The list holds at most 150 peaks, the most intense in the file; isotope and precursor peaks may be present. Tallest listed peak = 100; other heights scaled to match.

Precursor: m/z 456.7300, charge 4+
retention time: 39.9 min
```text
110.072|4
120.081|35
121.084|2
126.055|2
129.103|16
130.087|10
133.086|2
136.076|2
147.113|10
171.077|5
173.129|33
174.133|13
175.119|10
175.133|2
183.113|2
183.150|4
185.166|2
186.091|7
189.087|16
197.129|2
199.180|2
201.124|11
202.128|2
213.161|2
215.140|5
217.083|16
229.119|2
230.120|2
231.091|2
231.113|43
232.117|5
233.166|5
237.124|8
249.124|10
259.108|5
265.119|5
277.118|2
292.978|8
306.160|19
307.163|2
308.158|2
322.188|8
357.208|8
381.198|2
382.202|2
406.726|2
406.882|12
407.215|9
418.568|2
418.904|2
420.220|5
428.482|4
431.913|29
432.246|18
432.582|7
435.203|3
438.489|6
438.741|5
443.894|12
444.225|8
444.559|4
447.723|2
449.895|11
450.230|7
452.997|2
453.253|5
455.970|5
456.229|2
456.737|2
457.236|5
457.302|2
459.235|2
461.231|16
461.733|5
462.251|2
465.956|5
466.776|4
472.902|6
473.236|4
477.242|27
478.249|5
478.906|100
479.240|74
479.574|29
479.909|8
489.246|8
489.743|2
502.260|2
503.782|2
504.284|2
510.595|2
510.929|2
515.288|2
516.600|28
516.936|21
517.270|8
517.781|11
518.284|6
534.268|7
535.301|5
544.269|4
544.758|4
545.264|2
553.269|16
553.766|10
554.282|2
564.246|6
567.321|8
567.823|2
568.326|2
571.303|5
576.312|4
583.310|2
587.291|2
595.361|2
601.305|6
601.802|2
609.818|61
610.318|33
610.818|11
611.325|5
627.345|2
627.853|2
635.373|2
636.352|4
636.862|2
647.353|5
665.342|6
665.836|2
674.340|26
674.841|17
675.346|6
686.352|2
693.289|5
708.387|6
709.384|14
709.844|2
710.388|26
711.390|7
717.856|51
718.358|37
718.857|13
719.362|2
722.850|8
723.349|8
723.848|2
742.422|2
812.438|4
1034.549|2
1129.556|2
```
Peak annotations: y1 (175.119), y2 (306.160), y3 (435.203), y4 (564.246), y5 (693.289), y7²⁺ (489.246), y9²⁺ (609.818), y9³⁺ (406.882), y10²⁺ (674.340), y10³⁺ (449.895), y11²⁺ (717.856), y11³⁺ (478.906), y12³⁺ (516.600), b2 (277.118), b8²⁺ (502.260), y8-H2O²⁺ (544.269), y8-NH3²⁺ (544.758), y9-NH3²⁺ (601.305), b2-H2O (259.108), b11-H2O²⁺ (686.352), a2 (249.124), LS-CO internal (173.129), LS-H2O internal (183.113), SE-CO internal (189.087), LS internal (201.124), SE internal (217.083), imm. F (120.081), imm. F+i (121.084), LS internal+i (202.128), y2+i (307.163), y9³⁺+i (407.215), y10³⁺+i (450.230), y11³⁺+i (479.240), y11³⁺+2i (479.574), y11³⁺+3i (479.909), y7²⁺+i (489.743), y12³⁺+i (516.936), y12³⁺+2i (517.270), y8-NH3²⁺+i (545.264), y9-NH3²⁺+i (601.802), y9²⁺+i (610.318), y9²⁺+2i (610.818), y9²⁺+3i (611.325), y10²⁺+i (674.841), y10²⁺+2i (675.346), y11²⁺+i (718.358), y11²⁺+2i (718.857), y11²⁺+3i (719.362)
Peptide: EFLSELQRKEEEMR (0.99)
PTMs: none | Formula: C77H126N22O27S | Calculated monoisotopic mass: 1822.8883 Da | Cleavages seen: 11 of 13 | Protein match: Septin-8 (SEPTIN8, Q92599) | Organism: Homo sapiens

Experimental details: Organism(s): Homo sapiens. Digest: trypsin. The fragmentation method was HCD.